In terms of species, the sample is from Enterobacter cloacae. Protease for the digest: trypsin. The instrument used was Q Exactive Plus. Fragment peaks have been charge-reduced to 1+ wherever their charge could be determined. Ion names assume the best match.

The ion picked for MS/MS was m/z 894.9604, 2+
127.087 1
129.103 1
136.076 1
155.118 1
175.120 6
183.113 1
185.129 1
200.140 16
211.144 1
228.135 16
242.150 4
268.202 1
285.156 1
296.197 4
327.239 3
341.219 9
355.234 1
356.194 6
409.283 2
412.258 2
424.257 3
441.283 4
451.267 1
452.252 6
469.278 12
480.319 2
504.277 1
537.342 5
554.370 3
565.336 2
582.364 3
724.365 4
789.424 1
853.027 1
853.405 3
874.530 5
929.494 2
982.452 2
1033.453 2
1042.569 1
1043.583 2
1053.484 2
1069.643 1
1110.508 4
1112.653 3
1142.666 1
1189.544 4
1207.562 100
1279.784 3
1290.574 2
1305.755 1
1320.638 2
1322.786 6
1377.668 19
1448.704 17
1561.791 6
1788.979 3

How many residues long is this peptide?
The peptide has 17 residues.

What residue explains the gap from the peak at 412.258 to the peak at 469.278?
Observed 57.020, residue mass 57.021, matched to glycine (G).

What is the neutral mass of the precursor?
Neutral mass = 2 × (m/z − 1.00728) = 1787.906 Da.

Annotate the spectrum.
Imm-Y 136.076
y1 175.120
int IA 185.129
a2 200.140
int LP 211.144
b2 228.135
int IAG 242.150
b3 341.219
int IIAG 355.234
b4 412.258
a5 441.283
b5-H2O 451.267
b5-NH3 452.252
b5 469.278
y4 504.277
a6 554.370
b6-NH3 565.336
b6 582.364
y6 724.365
y7 853.405
y8 982.452
y9 1053.484
y10 1110.508
y11-H2O 1189.544
y11 1207.562
y12 1320.638
y13 1377.668
y14 1448.704
y15 1561.791

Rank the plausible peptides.
NIIAGLPGAEEGYTLDR, 99%

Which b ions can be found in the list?
b2, b3, b4, b5 and b6.

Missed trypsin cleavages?
The peptide contains none.

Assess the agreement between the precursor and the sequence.
With a calculated m/z of 894.9600, the error comes to +0.5 ppm.